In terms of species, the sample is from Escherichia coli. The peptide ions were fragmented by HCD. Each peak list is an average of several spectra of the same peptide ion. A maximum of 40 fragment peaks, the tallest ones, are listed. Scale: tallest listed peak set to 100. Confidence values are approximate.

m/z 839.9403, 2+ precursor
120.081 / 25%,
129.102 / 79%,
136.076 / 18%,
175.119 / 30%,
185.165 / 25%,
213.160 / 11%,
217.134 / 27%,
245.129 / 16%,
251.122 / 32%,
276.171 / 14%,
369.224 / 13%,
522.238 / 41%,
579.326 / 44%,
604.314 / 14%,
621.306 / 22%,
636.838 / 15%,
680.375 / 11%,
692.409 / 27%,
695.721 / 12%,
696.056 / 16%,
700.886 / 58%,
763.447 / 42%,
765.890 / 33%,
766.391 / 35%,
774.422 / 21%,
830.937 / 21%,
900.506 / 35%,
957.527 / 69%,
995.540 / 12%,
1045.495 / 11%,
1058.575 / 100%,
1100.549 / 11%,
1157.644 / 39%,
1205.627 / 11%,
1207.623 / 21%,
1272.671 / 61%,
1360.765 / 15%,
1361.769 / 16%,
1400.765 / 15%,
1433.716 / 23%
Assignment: MFKDVTGHAIGAYIR (confidence 99%)
PTMs: none
Elemental formula: C76H119N21O20S
Calculated mass: 1677.8661 Da
Intensity explained: 65%
Bond coverage: 11 of 14
Protein: Right origin-binding protein (rob, P0ACI0)
Residues the ladder does not order: G11-I14
Fragment assignments:
* 120.08 = Imm-F
* 136.08 = Imm-Y
* 175.12 = y1
* 251.12 = a2
* 276.17 = internal-FK
* 522.24 = b4
* 579.33 = y5
* 621.31 = b5
* 636.84 = y12++
* 692.41 = y6
* 700.89 = y13++
* 763.45 = y7
* 774.42 = y14++
* 830.94 = prec-H2O++
* 900.51 = y8
* 957.53 = y9
* 1058.58 = y10
* 1100.55 = b10
* 1157.64 = y11
* 1272.67 = y12
* 1400.77 = y13